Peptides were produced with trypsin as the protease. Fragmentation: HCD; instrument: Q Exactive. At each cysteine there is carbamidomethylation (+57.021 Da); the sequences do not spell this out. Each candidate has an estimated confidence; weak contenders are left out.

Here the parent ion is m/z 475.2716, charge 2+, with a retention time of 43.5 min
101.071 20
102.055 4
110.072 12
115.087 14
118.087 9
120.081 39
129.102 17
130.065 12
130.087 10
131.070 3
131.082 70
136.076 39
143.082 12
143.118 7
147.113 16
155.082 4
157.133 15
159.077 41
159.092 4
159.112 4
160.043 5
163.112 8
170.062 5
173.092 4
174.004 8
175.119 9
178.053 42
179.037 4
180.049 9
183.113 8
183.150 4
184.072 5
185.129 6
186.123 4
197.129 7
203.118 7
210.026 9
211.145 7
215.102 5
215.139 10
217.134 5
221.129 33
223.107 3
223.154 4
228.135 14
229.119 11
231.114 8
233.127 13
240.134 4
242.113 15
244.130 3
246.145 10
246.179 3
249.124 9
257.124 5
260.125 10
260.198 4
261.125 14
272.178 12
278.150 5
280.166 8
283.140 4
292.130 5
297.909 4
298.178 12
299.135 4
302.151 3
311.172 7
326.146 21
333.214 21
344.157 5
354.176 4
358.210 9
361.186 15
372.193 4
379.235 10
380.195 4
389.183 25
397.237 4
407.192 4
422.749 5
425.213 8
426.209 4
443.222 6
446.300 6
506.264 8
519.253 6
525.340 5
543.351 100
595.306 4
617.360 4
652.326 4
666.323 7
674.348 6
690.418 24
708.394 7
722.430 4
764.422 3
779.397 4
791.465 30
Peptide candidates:
1. SATFPLSVK [99%]
Formula: C44H72N10O13; Precursor error: +0.6 ppm; Share of listed intensity explained: 44%; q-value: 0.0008; Precursor neutral mass: 948.529 Da; Cleavage: one end was not made by the enzyme
Identified fragments: 147.113 -> y1, 246.179 -> y2, 333.214 -> y3, 446.300 -> y4, 543.351 -> y5, 272.178 -> y5^2, 690.418 -> y6, 791.465 -> y7, 159.077 -> b2, 260.125 -> b3, 407.192 -> b4, 129.102 -> y1-H2O, 130.087 -> y1-NH3, 215.139 -> y4-NH3^2, 525.340 -> y5-H2O, 422.749 -> y8-H2O^2, 242.113 -> b3-H2O, 389.183 -> b4-H2O, 131.082 -> a2, 280.166 -> internal PLS-H2O, 298.178 -> internal PLS, 358.210 -> internal FPL, 120.081 -> immonium F